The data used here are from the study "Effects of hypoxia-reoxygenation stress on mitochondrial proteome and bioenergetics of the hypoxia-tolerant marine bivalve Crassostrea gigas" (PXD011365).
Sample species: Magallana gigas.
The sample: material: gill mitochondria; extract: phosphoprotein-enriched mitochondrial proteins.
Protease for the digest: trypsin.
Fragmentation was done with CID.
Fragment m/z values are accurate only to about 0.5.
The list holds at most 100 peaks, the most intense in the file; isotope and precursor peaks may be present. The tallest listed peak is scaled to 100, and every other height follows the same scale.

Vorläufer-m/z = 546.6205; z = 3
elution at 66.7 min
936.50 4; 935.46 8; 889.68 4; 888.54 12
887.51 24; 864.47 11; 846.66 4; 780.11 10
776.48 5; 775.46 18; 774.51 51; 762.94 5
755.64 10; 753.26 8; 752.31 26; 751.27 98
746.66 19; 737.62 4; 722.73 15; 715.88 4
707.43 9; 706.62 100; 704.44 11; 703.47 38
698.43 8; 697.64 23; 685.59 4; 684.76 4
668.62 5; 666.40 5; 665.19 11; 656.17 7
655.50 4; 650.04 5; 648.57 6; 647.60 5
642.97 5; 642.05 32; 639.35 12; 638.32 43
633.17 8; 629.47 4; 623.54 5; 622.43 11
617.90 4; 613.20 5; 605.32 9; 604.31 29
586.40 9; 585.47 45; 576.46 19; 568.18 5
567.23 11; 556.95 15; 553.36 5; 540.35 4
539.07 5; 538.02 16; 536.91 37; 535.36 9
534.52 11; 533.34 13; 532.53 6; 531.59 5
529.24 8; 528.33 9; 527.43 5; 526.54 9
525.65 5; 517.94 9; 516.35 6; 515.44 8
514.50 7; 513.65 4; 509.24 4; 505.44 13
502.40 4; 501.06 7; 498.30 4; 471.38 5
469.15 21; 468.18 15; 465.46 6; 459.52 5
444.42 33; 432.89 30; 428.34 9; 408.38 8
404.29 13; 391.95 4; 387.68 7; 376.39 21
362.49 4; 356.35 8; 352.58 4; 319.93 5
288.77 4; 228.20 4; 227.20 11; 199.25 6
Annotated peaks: 404.29 is y3; 533.34 is y4; 604.31 is y5; 703.47 is y6; 774.51 is y7; 887.51 is y8; 444.42 is y8++; 629.47 is y12++; 665.19 is y13++; 722.73 is y14++; 567.23 is b6; 638.32 is b7; 376.39 is b8++; 864.47 is b9; 432.89 is b9++; 935.46 is b10; 468.18 is b10++; 517.94 is b11++; 553.36 is b12++; 617.90 is b13++; 746.66 is b15++; 751.27 is y15++ or b8; 568.18 is b6 M+1; 605.32 is y5 M+1; 639.35 is b7 M+1; 704.44 is y6 M+1; 775.46 is y7 M+1; 888.54 is y8 M+1; 936.50 is b10 M+1
Ranked matches:
1. HGDAGEAIIAVAEKEK (prob. 0.99)
Mods: none
Calculated mass: 1636.8420 Da
Precursor error: -1.5 ppm
Intensity explained: 45%
Backbone bonds with an ion: 12 of 15